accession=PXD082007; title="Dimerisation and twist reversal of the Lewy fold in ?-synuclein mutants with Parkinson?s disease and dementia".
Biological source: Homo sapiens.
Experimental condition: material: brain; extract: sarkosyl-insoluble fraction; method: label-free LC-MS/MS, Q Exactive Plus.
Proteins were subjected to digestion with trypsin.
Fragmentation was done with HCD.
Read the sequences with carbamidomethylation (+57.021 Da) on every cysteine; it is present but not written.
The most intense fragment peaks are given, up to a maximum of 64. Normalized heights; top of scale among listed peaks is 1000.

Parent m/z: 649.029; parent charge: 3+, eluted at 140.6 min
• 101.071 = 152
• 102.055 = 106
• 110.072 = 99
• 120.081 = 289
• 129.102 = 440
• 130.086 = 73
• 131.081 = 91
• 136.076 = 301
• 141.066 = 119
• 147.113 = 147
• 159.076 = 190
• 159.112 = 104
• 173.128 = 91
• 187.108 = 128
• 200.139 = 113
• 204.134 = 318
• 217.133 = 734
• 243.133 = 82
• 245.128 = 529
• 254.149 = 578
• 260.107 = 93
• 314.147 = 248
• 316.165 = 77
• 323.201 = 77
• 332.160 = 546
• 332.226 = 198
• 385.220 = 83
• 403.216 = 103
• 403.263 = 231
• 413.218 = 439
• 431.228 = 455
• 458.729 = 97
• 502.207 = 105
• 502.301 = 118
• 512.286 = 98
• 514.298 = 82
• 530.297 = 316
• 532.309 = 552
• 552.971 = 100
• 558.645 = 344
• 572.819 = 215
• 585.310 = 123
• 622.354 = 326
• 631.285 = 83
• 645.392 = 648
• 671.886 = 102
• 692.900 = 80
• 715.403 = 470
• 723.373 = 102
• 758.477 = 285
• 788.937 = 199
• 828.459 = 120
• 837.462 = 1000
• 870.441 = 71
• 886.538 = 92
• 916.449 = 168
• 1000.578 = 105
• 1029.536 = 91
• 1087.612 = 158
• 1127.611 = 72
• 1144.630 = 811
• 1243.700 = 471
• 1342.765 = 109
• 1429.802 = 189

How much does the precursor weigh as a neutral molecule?
1944.065 Da [(m/z − 1.00728) × 3].

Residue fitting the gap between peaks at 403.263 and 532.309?
The distance between the peaks is 129.046, which fits the residue mass of glutamate (E), 129.043.

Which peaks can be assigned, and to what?
147.113: y1, 204.134: y2, 332.226: y3, 403.263: y4, 532.309: y5, 645.392: y6, 323.201: y6^2+, 758.477: y7, 886.538: y8, 1000.578: y9, 1087.612: y10, 1144.630: y11, 572.819: y11^2+, 1243.700: y12, 622.354: y12^2+, 1342.765: y13, 671.886: y13^2+, 1429.802: y14, 715.403: y14^2+, 788.937: y15^2+, 837.462: y16^2+, 558.645: y16^3+, 159.076: b2, 129.102: y1-H2O, 130.086: y1-NH3, 187.108: y2-NH3, 514.298: y5-H2O, 1127.611: y11-NH3, 828.459: y16-H2O^2+, 141.066: b2-H2O, 254.149: b3-H2O, 131.081: a2, 200.139: internal AK, 217.133: internal PF-CO, 243.133: internal IE, 245.128: internal PF, 314.147: internal PFS-H2O, 332.160: internal PFS, 431.228: internal PFSV, 530.297: internal PFSVV, 101.071: imm. Q, 102.055: imm. E, 120.081: imm. F

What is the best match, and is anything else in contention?
ASIPFSVVGSNQLIEAKGK
Conf.: 0.99